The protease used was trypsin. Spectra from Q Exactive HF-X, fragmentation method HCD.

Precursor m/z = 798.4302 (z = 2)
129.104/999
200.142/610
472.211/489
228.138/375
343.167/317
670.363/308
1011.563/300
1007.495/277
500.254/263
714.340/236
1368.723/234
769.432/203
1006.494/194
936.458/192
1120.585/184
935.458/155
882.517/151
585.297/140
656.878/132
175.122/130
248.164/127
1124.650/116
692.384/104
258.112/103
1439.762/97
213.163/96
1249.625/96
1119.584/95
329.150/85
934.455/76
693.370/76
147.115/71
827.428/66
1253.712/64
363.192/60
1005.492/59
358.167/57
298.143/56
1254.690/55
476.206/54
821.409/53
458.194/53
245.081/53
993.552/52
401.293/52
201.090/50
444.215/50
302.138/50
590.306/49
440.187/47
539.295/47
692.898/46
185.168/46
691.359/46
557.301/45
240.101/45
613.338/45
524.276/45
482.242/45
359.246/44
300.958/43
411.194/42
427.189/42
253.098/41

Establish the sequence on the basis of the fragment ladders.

The 2+ precursor ion, m/z 798.4302, has neutral mass 1594.846 Da.

Take water plus a proton (19.018) as the start and read the y series from the C-terminus:
y1 147.115: +128.097 = K
y2 248.164: +101.049 = T
y3 363.192: +115.028 = D
y4 500.254: +137.062 = H
y5 613.338: +113.084 = L/I
y6 670.363: +57.025 = G
y7 769.432: +99.069 = V
y8 882.517: +113.085 = L/I
y9 1011.563: +129.046 = E
y10 1124.650: +113.087 = L/I
y12 1368.723: +244.073 = a gap (could be D + E, or M(+15.99) + P, in either order)
y13 1439.762: +71.039 = A
Gap between the last y ion and the whole peptide (MH+): 156.09 = V with the terminal +57.02

Series: b; read from: N-terminus; start: a proton (1.007):
b2 228.138: +227.131 = a gap (could be A + R, or L/I + N, or Q + V, in either order)
b3 343.167: +115.029 = D
b4 472.211: +129.044 = E
b5 585.297: +113.086 = L/I
b6 714.340: +129.043 = E
b7 827.428: +113.088 = L/I

Answer: the peptide is [Carbamidomethyl]-VADEIEIVGIHDTK, with calculated mass 1594.820 Da. Caveat: nothing in these steps tells L from I.

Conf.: highly likely, 90%
Peaks accounted for: a1 (129.104), y1 (147.115), int(IV-CO) (185.168), a2 (200.142), int(IV) (213.163), b2 (228.138), int(DE) (245.081), y2 (248.164), int(HD) (253.098), b3 (343.167), int(DEI) (358.167), y3 (363.192), a4 (444.215), b4 (472.211), y4-H2O (482.242), y4 (500.254), a5 (557.301), b5 (585.297), y5 (613.338), y6 (670.363), b6 (714.340), y7 (769.432), b7 (827.428), y8 (882.517), y9-H2O (993.552), y9 (1011.563), y10 (1124.650), y12 (1368.723), y13 (1439.762)